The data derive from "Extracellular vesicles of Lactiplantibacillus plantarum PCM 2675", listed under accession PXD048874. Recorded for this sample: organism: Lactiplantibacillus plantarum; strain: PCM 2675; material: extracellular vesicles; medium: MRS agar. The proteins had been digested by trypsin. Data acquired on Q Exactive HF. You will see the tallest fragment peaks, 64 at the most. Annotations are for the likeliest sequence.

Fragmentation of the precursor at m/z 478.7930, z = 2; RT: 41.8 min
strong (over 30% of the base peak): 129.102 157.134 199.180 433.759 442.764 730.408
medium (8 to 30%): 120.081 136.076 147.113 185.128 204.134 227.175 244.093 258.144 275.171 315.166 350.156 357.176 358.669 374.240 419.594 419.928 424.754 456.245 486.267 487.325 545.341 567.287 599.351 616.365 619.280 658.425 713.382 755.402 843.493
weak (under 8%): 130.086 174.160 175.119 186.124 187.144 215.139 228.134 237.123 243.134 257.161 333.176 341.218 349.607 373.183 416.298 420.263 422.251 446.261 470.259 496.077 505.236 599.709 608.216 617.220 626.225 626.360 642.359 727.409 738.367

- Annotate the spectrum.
  147.11 y1, 275.17 y2, 374.24 y3, 487.33 y4, 616.37 y5, 730.41 y6, 843.49 y7, 422.25 y7^2+, 227.18 b2, 341.22 b3, 470.26 b4, 129.10 y1-H2O, 130.09 y1-NH3, 257.16 y2-H2O, 258.14 y2-NH3, 713.38 y6-NH3, 199.18 a2, 357.18 internal-INE, 456.25 internal-NELV

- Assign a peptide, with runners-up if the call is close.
  1. IINELVQK	99%

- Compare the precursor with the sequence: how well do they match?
  We calculate m/z 478.7924, so the error is +1.3 ppm.

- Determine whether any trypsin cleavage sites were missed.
  Missed sites: 0.

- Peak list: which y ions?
  y1, y2, y3, y4, y5, y6 and y7.